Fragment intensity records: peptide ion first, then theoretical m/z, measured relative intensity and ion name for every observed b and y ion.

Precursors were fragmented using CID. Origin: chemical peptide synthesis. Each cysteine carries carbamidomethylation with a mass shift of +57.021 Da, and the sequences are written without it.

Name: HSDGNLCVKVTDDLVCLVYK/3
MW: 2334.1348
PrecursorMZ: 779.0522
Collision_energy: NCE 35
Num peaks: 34
310.176 307 y2
340.125 77 b3
397.147 77 b4
409.245 154 y3
442.190 77 b8^2
522.329 154 y4
555.772 230 b10^2
606.296 230 b11^2
613.310 154 y10^2
624.274 307 b6
662.844 77 y11^2
663.809 615 b12^2
682.359 384 y5
721.322 230 b13^2
726.892 384 y12^2
784.304 154 b7
827.399 307 b15^2
856.442 384 y14^2
883.373 615 b8
894.512 384 y7
907.414 230 b16^2
912.984 307 y15^2
963.956 384 b17^2
970.005 154 y16^2
998.516 461 y17^2
1009.539 768 y8
1011.468 230 b9
1013.490 230 b18^2
1056.029 538 y18^2
1095.022 230 b19^2
1099.545 999 y19^2
1124.566 384 y9
1225.613 615 y10
1324.682 307 y11

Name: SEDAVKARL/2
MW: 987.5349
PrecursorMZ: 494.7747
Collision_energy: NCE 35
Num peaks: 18
217.082 170 b2
244.171 10 y4^2
288.203 50 y2
293.705 40 y5^2
315.658 10 b6^2
329.224 200 y6^2
332.109 260 b3
359.240 300 y3
386.737 999 y7^2
403.146 210 b4
429.227 330 b8^2
451.259 110 y8^2
487.335 629 y4
502.214 40 b5
586.404 380 y5
657.441 240 y6
701.346 30 b7
772.468 340 y7

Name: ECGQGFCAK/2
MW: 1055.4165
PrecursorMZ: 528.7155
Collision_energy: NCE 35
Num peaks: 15
218.150 140 y2
290.081 40 b2
347.102 30 b3
355.668 30 y6^2
378.181 599 y3
384.179 40 y7^2
464.194 30 y8^2
475.161 70 b4
582.270 999 y5
679.250 30 b6
710.329 90 y6
767.350 300 y7
839.281 10 b7
910.318 40 b8
927.381 30 y8

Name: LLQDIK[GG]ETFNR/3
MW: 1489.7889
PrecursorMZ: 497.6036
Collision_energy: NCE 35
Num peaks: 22
175.119 10 y1
218.619 40 y3^2
227.175 250 b2
269.143 30 y4^2
289.162 40 y2
333.664 40 y5^2
355.234 50 b3
413.245 70 b6^2
436.230 200 y3
454.733 480 y6^2
470.261 150 b4
477.766 50 b7^2
511.275 100 y7^2
528.290 30 b8^2
537.278 240 y4
568.788 170 y8^2
583.345 180 b5
601.824 10 b9^2
632.818 999 y9^2
666.321 230 y5
689.360 220 y10^2
825.483 20 b6

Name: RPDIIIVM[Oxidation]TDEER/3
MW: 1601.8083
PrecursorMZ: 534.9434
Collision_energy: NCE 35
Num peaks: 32
175.119 41 y1
185.098 20 b3^2
254.161 20 b2
298.182 61 b5^2
304.162 82 y2
325.143 82 y5^2
354.724 367 b6^2
369.188 31 b3
398.661 255 y6^2
404.258 744 b7^2
433.204 133 y3
448.195 622 y7^2
477.776 938 b8^2
482.272 163 b4
504.737 275 y8^2
528.299 51 b9^2
548.231 194 y4
561.279 31 y9^2
585.813 122 b10^2
595.356 500 b5
617.821 51 y10^2
649.279 489 y5
650.334 296 b11^2
675.334 31 y11^2
708.440 999 b6
714.856 122 b12^2
723.861 41 y12^2
796.314 438 y6
807.509 255 b7
895.383 173 y7
954.544 61 b8
1008.467 20 y8

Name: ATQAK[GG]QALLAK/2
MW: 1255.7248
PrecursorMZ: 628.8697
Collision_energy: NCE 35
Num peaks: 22
218.150 370 y2
301.151 120 b3
331.234 789 y3
372.188 210 b4
443.279 60 y7^2
444.318 559 y4
478.798 50 y8^2
515.355 529 y5
520.298 30 b9^2
542.827 579 y9^2
555.817 100 b10^2
593.351 470 y10^2
614.326 420 b5
643.414 749 y6
742.384 210 b6
813.421 270 b7
885.552 799 y7
926.505 649 b8
956.589 999 y8
1039.589 669 b9
1084.647 140 y9
1110.627 649 b10

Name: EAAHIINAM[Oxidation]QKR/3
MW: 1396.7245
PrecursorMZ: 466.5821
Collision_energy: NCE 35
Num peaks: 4
438.740 500 y7^2
495.282 999 y8^2
563.811 500 y9^2
599.330 500 y10^2

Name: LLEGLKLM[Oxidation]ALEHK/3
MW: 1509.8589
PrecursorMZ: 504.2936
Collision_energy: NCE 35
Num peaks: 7
227.175 100 b2
356.218 20 b3
493.279 20 y8^2
549.833 20 b10^2
578.331 190 y10^2
642.853 999 y11^2
699.395 100 y12^2

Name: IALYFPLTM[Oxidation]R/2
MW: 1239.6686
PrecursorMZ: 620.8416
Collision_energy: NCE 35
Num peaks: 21
185.128 40 b2
298.213 160 b3
317.173 20 y5^2
322.154 20 y2
390.707 80 y6^2
423.202 50 y3
461.276 170 b4
472.239 80 y7^2
528.781 360 y8^2
536.286 50 y4
564.299 140 y9^2
608.344 290 b5
633.339 999 y5
705.397 30 b6
780.407 839 y6
818.481 30 b7
919.529 10 b8
943.471 410 y7
1056.555 100 y8
1066.564 20 b9
1127.592 10 y9